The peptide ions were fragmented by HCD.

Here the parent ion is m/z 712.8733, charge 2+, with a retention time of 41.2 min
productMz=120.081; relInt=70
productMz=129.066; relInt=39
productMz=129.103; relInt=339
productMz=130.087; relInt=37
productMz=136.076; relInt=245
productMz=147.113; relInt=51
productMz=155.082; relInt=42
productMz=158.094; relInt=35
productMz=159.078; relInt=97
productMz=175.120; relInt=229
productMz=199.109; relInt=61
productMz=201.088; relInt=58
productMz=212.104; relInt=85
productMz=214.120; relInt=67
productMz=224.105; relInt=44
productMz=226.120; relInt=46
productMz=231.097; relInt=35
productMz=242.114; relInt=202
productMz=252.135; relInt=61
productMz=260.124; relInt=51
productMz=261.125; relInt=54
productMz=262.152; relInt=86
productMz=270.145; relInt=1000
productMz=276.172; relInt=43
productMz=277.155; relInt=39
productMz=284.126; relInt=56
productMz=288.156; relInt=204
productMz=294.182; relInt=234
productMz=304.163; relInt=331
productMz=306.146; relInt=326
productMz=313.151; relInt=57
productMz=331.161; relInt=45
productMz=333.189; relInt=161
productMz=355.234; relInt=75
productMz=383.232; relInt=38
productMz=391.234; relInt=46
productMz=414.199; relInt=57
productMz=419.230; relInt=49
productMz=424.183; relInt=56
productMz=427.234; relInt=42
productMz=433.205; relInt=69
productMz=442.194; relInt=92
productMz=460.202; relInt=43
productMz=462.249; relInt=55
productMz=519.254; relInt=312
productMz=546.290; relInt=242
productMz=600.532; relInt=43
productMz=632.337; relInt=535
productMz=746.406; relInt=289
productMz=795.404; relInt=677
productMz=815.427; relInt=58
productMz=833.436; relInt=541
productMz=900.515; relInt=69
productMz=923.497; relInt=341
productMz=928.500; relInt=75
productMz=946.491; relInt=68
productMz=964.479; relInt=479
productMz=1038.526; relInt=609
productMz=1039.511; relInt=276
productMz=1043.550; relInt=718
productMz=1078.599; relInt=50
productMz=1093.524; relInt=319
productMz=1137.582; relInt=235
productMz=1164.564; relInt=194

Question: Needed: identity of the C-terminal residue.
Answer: Residue: arginine (R).

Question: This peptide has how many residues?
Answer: The peptide has 13 residues.

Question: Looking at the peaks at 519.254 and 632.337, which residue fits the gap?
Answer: The gap comes to 113.083. The residue that fits is leucine or isoleucine (L/I), residue mass 113.084.

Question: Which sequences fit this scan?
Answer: SSIVDKYIGESAR
Certainty: confident

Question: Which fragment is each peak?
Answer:
Y immonium: 136.076
y1-NH3+: 158.094
int(SA): 159.078
y1+: 175.120
b3-H2O+: 270.145
int(YI): 277.155
b3+: 288.156
y3+: 333.189
y8++: 462.249
y5+: 519.254
y6+: 632.337
y7+: 795.404
y8+: 923.497
b9-NH3+: 946.491
y9+: 1038.526

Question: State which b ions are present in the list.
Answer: b3.

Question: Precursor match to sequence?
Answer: The deviation from the calculated m/z of 712.8726 is +0.9 ppm.

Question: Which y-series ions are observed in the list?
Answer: y1, y3, y5, y6, y7, y8 and y9.